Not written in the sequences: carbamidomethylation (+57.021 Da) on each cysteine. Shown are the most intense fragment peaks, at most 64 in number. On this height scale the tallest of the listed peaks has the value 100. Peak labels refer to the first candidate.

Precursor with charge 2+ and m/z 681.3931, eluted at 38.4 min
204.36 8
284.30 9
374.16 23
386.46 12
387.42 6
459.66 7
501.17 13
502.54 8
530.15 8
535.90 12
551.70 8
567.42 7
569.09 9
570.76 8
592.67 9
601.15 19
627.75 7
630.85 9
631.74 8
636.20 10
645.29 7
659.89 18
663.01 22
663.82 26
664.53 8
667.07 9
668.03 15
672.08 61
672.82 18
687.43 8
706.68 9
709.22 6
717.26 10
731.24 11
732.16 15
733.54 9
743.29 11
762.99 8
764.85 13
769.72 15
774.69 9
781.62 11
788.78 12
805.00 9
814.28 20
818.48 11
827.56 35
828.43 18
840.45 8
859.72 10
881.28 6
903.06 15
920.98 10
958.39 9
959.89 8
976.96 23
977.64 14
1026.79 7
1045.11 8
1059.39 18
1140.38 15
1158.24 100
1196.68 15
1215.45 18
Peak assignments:
374.16  y4
743.29  y7
814.28  y8
732.16  b7
1059.39  b10
1158.24  b11
1215.45  b12
530.15  b5-H2O
601.15  b6-H2O
1140.38  b11-H2O
672.08  precursor-H2O(2+)
Peptide matches:
- ALSIYAIQQAVGK (0.99)
Elemental formula: C62H104N16O18 | Theoretical neutral mass: 1360.7715 Da | Cleavages seen: 7 of 12 | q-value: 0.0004 | Species: Trichococcus patagoniensis | Precursor neutral mass: 1360.772 Da | Order not fixed by the main ion series: A1-Y5

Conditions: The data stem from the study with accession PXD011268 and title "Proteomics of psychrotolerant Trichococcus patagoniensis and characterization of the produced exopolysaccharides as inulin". Species: Trichococcus patagoniensis. Sample details: strain: DSM 18806T; material: cells; treatment: growth at 30 °C; extract: French press lysate, in-gel tryptic digest; fraction: gel slice b. Protein digestion was performed with trypsin. Precursors were fragmented using CID; instrument: LTQ Orbitrap. Fragment masses are of low resolution, good to about 0.5 m/z.